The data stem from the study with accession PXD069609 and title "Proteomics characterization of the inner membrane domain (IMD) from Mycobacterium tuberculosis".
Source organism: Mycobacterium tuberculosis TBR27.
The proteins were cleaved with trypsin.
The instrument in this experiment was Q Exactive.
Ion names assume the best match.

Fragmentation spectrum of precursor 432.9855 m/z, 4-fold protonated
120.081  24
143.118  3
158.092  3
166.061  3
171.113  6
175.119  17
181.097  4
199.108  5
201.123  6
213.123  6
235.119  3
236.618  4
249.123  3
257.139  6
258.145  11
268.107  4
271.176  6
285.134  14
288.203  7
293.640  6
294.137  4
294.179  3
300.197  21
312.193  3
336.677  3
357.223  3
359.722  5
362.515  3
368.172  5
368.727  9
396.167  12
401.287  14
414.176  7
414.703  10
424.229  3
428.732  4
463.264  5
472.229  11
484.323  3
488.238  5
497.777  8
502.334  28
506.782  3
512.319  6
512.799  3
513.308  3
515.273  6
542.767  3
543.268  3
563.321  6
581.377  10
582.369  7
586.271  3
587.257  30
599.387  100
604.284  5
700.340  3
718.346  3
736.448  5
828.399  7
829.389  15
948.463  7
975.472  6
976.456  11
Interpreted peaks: {"y1 +R": 175.119, "y2 +L": 288.203, "y3 +I": 401.287, "y4 +T": 502.334, "y5 +P": 599.387, "y5^2": 300.197, "y6 +H": 736.448, "y6^2": 368.727, "y8^2 +EF": 506.782, "y9^2 +I": 563.321, "b5": 604.284, "y2-17": 271.176, "y4-18": 484.323, "y5-18": 581.377, "y6-18^2": 359.722, "y8-18^2": 497.777, "b4-17": 472.229, "b4-17^2": 236.618, "b5-18": 586.271, "b5-17": 587.257, "b5-18^2": 293.640, "b6-17": 700.340, "b7-18": 828.399, "b7-17": 829.389, "b7-18^2": 414.703, "b8-18": 975.472, "b8-17": 976.456, "b8-18^2": 488.238, "a2": 158.092, "precursor-17^4": 428.732, "internal PT-28": 171.113, "internal PT-18": 181.097, "internal PT": 199.108, "internal HP": 235.119, "internal FH-28": 257.139, "internal FH": 285.134, "internal PTI-18": 294.179, "internal PTI": 312.193, "internal EFH-18": 396.167, "internal EFH": 414.176, "imm F": 120.081, "b5-18^2 13C": 294.137}
What it could be:
1. QGFRDIEFHPTILR (firm)
Mods: none | Chemical formula: C79H121N23O21 | Calculated mass: 1727.9107 Da | Intensity explained: 83% | Bond coverage: 8 of 13 | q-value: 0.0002 | Measured neutral mass: 1727.913 Da | Order not shown by the fragments: Q1-D5, E7-F8